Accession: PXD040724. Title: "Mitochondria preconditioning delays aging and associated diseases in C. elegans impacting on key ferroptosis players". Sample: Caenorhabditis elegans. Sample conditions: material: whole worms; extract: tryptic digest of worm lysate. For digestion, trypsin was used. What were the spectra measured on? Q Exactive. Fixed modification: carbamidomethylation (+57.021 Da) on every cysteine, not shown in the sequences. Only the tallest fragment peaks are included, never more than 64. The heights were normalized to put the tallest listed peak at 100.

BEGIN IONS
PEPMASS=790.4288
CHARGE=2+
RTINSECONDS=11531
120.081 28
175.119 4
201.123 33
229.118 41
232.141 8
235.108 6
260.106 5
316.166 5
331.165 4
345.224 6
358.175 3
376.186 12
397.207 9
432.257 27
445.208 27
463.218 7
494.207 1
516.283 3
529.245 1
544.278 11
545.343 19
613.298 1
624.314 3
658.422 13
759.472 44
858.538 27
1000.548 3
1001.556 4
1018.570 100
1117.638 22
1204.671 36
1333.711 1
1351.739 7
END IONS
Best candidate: DLFSVCVTLLSLGR
P(correct): 99%
Other candidates: -
Formula: C70H118N18O21S
Calculated mass: 1578.8440 Da
Precursor error: -0.6 ppm
Explained intensity: 93%
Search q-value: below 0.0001
Precursor neutral mass: 1578.843 Da
Peak labels: imm. F (120.081) | y1 (175.119) | a2 (201.123) | b2 (229.118) | y2 (232.141) | internal-FS (235.108) | internal-VC (260.106) | y3 (345.224) | b3-H2O (358.175) | b3 (376.186) | y4 (432.257) | b4-H2O (445.208) | b4 (463.218) | internal-FSVC (494.207) | b5-H2O (544.278) | y5 (545.343) | y6 (658.422) | y7 (759.472) | y8 (858.538) | y9 (1018.570) | y10 (1117.638) | y11 (1204.671) | y12 (1351.739)